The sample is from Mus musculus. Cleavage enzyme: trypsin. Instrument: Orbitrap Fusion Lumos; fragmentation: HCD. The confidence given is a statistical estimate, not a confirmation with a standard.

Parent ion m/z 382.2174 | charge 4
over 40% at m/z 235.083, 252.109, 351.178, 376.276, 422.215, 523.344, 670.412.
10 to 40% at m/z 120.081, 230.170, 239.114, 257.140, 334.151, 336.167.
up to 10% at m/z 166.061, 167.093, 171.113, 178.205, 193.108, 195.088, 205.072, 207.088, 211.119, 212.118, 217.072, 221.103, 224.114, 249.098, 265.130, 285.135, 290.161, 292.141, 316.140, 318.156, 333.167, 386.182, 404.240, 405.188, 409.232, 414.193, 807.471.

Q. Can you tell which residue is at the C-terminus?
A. It is lysine (K).

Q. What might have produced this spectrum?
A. NHVAVPTHFFK(tmt)
Confidence: 99%

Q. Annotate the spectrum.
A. y1 376.276, y2 523.344, y3 670.412, y4 807.471, y4(2+) 404.240, b2 252.109, b3 351.178, b4 422.215, b2-NH3 235.083, b3-H2O 333.167, b3-NH3 334.151, b4-NH3 405.188, a2 224.114, int VA 171.113, int TH-CO 211.119, int TH-H2O 221.103, int TH 239.114, int HF-CO 257.140, int HF 285.135, int PTH-H2O 318.156, int PTH 336.167, int THF 386.182, immonium F 120.081, cleaved tag 230.170

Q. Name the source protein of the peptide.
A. Endonuclease G, mitochondrial (Endog, O08600), residues 218 to 228.

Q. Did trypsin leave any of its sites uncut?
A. No missed cleavages.

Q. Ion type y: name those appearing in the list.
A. y1, y2, y3 and y4.